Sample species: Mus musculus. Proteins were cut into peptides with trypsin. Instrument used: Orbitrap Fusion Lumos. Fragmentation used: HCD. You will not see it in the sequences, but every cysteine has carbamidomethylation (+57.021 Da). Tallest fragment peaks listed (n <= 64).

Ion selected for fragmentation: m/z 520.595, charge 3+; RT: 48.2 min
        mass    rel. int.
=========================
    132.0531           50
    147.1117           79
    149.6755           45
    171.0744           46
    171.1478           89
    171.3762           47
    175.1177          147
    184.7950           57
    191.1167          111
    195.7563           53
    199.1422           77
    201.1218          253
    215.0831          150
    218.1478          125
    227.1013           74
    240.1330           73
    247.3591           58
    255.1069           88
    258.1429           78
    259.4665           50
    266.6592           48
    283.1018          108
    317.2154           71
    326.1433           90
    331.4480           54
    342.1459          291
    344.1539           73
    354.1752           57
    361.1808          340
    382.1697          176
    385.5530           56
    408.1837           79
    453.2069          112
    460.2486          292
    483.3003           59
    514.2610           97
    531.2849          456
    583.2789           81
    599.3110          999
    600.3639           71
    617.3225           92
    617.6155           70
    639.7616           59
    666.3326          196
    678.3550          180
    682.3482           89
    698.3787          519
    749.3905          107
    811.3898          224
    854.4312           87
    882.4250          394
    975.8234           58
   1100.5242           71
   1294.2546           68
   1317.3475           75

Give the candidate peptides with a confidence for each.
DLERPAEAFAVGER
How sure: 0.99
Alternative assignments: -

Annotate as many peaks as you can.
y1 at 175.12, a2 at 201.12, y3-NH3 at 344.15, y3 at 361.18, y4 at 460.25, b4 at 514.26, y5 at 531.28, y12²⁺ at 666.33, y6 at 678.36, b6 at 682.35, y7 at 749.39, b7 at 811.39, a8 at 854.43, b8 at 882.43, b10 at 1100.52

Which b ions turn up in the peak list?
b4, b6, b7, b8 and b10.

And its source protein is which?
Sorting nexin-20 (Snx20, Q9D2Y5), residues 236 to 249.